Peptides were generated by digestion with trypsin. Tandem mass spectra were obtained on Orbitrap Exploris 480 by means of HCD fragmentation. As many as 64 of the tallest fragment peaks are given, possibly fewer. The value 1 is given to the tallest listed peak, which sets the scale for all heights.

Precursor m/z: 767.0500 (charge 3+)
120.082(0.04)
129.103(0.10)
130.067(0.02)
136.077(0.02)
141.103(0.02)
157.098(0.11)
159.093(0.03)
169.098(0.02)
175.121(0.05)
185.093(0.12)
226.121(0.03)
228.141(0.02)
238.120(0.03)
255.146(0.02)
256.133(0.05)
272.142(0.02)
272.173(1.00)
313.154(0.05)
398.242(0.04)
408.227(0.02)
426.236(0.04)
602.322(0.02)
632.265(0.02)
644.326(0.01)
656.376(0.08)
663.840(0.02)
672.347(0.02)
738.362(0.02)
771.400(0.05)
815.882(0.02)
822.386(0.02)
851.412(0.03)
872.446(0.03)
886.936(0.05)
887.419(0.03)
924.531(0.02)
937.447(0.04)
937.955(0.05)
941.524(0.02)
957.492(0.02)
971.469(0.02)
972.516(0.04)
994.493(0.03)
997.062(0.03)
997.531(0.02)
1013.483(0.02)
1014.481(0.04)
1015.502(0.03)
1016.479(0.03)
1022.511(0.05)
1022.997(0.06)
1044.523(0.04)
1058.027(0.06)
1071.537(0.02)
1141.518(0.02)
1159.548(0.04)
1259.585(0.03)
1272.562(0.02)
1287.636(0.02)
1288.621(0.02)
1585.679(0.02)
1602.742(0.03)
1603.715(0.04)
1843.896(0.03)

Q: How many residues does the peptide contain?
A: 21 amino acid residues.

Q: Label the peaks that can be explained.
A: 272.173 -> y2 | 185.093 -> b2 | 157.098 -> a2 | 656.376 -> y6 | 1058.027 -> y19^2+ | 175.121 -> y1 | 256.133 -> b3 | 886.936 -> y15^2+ | 1022.511 -> y18^2+ | 771.400 -> y7 | 313.154 -> b4 | 937.955 -> y16^2+ isotope | 1044.523 -> y9 | 426.236 -> b5 | 1159.548 -> y10 | 1014.481 -> b19^2+ | 398.242 -> a5 | 937.447 -> y16^2+ | 159.093 -> immonium W | 994.493 -> b10-H2O | 238.120 -> b3-H2O | 226.121 -> int PAG | 408.227 -> b5-H2O | 957.492 -> y8 | 141.103 -> int PA-CO | 255.146 -> y2-NH3 | 1287.636 -> y11 | 1013.483 -> y18-H2O^2+ | 822.386 -> b15^2+ | 169.098 -> int PA | 1141.518 -> y10-H2O | 228.141 -> a3 | 644.326 -> y11^2+

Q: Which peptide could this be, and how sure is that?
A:
1. SPAGLTNQGWKDSWDGVIDPR, 0.99